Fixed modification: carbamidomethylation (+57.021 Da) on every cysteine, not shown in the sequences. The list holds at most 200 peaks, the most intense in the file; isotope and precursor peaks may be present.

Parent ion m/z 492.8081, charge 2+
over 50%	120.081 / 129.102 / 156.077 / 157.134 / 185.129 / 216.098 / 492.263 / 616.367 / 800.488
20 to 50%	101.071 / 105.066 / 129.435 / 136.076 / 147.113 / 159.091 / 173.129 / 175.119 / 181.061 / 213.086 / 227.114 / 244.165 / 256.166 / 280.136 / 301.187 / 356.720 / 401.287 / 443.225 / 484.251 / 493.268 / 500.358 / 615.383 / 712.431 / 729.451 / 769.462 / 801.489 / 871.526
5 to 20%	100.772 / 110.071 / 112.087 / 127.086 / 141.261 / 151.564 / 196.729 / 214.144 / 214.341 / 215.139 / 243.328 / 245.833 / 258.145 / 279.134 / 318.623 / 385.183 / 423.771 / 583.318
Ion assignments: 147.11 -> y1 +K, 244.17 -> y2 +P, 301.19 -> y3 +G, 616.37 -> y6 +TTL, 729.45 -> y7 +I, 800.49 -> y8 +A, 871.53 -> y9 +A, 185.13 -> b2 +LA, 256.17 -> b3 +A, 129.10 -> y1-H2O, 712.43 -> y7-NH3, 356.72 -> y7-NH3(2+), 157.13 -> a2, 801.49 -> y8 isotope
Interpretation: LAAITTLGPK
Probability: 99%
Chemical formula: C45H81N11O13; Precursor mass error: +0.1 ppm; Share of listed intensity explained: 38%; Protein's organism: Mycobacterium tuberculosis; Neutral mass: 983.602 Da; Stretches of unproven order: T5-L7
Further peaks fit a co-eluting peptide: TDGPDVLLR, charge 2, m/z 493.27; its peaks: 175.12 -> y1, 401.29 -> y3, 500.36 -> y4, 615.38 -> y5, 769.46 -> y7

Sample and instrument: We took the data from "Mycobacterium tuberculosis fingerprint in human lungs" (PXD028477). Organisms in this study: Homo sapiens and Mycobacterium tuberculosis H37Rv. Sample conditions: material: exhaled breath condensate; extract: total protein, trypsin digest. The sample was digested using trypsin. The measurements were made on Q Exactive HF-X.